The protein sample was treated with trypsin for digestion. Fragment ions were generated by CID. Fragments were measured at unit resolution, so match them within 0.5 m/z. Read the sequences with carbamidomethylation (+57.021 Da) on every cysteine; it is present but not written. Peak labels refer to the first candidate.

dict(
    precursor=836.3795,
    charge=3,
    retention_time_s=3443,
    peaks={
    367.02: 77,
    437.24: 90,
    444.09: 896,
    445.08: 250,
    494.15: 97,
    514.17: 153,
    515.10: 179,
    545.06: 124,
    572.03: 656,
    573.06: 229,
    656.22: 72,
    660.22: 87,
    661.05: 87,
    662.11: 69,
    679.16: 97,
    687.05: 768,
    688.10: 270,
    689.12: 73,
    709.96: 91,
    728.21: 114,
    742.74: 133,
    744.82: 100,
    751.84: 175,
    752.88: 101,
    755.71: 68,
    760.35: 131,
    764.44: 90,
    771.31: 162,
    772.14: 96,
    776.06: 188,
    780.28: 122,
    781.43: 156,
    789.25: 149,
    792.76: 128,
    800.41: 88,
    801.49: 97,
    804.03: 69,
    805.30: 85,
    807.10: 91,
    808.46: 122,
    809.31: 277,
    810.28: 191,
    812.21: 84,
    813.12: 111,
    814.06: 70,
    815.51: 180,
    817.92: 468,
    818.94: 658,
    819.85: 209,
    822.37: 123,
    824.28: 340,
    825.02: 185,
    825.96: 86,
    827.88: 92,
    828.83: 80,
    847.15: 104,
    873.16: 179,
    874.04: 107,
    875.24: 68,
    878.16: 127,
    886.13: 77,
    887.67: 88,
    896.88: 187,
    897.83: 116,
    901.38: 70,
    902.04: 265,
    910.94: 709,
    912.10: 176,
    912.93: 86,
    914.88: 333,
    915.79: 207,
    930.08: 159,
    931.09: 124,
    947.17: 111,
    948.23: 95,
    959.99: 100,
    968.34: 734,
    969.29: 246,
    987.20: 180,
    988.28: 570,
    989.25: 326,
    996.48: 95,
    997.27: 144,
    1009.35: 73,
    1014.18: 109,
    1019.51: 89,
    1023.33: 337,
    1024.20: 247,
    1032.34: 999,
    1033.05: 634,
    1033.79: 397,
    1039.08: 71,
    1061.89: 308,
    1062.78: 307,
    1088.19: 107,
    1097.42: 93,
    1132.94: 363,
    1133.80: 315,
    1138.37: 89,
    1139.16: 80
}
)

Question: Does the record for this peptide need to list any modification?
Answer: No reportable modification.

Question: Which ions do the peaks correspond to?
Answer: 444.09 y4 | 515.10 y5 +A | 572.03 y6 +G | 687.05 y7 +D | 873.16 y8 +W | 930.08 y9 +G | 987.20 y10 +G | 1088.19 y11 +T | 728.21 y14^2 +HET | 822.37 y16^2 +TS | 886.13 y17^2 +Q | 914.88 y18^2 +G | 988.28 y19^2 +F | 1061.89 y20^2 +F | 1097.42 y21^2 +A | 1132.94 y22^2 +A | 755.71 y22^3 | 679.16 b6 | 789.25 b15^2 | 817.92 b16^2 +G | 910.94 b17^2 +W | 968.34 b18^2 +D | 1032.34 b20^2 +GA | 1138.37 b22^2 +PD | 367.02 b4-18 | 445.08 y4 iso1 | 573.06 y6 iso1 | 688.10 y7 iso1 | 874.04 y8 iso1

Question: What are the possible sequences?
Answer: EIAAFFGQTSHETTGGWDGAPDGR
Chance of being right: 99%